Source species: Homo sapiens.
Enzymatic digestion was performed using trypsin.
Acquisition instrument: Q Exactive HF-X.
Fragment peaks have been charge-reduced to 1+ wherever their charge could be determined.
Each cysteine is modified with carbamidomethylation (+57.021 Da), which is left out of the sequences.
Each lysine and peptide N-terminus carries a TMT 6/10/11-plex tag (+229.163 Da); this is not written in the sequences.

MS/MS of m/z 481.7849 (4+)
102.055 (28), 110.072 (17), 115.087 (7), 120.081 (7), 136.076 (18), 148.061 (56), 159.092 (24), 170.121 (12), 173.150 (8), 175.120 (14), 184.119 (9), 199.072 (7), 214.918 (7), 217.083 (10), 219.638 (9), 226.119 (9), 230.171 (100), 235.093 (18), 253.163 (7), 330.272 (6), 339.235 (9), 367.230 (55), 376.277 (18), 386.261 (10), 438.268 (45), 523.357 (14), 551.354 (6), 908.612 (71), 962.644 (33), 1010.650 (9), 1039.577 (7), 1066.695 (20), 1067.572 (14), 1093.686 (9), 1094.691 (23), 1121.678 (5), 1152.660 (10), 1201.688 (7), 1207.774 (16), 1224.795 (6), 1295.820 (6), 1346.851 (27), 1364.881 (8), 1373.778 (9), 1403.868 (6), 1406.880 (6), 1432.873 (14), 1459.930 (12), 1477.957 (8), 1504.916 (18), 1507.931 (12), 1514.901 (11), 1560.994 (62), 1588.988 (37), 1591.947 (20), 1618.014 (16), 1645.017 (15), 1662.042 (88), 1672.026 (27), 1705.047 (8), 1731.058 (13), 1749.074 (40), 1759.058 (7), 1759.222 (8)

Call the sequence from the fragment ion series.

The precursor at m/z 481.7849, charge 4+, has a neutral mass of 1923.110 Da.

y fragments, read from the C-terminus, starting with one water and one proton (19.018):
y1 148.061: +129.043 = E
y2 235.093: +87.032 = S
y? 1373.778: +1138.685 = an unassigned stretch
The whole peptide (MH+) lies 550.34 above the last y ion, matching an unassigned stretch

Start at 1.007 (a proton) and follow the b series from the N-terminus:
b1 367.230: +366.223 = H with the terminal +229.16
b2 438.268: +71.038 = A
b3 551.354: +113.086 = L/I
b4 908.612: +357.258 = K(+229.16)
b5 1094.691: +186.079 = W
b6 1207.774: +113.083 = L/I
b? 1588.988: +381.214 = an unassigned stretch
MH+ - H2O - last b ion: 317.12 = a gap that may be M + W (this step gives no order)

From b 1588.988, y 235.093 and the neutral mass: 101.04 = T

These steps get as far as HALKWL<381.214>TSE, leaving the gaps open. Mass does not tell L from I, so L stands for either.

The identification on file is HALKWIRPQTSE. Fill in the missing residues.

- RPQ: calculated 381.212, observed 381.214
The peptide's calculated mass is 1923.110 Da.

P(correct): 99%
Peak annotations:
- Imm-E, 102.06
- Imm-H, 110.07
- y1, 148.06
- Imm-W, 159.09
- b1^2, 184.12
- y2-H2O, 217.08
- b2^2, 219.64
- whole tag, 230.17
- y2, 235.09
- a1, 339.24
- b1, 367.23
- b2, 438.27
- a3, 523.36
- b3, 551.35
- b4, 908.61
- a5, 1066.70
- b5, 1094.69
- b6, 1207.77
- b7-NH3, 1346.85
- y9, 1373.78
- a9, 1560.99
- b9, 1588.99
- b10-H2O, 1672.03
- b11-H2O, 1759.06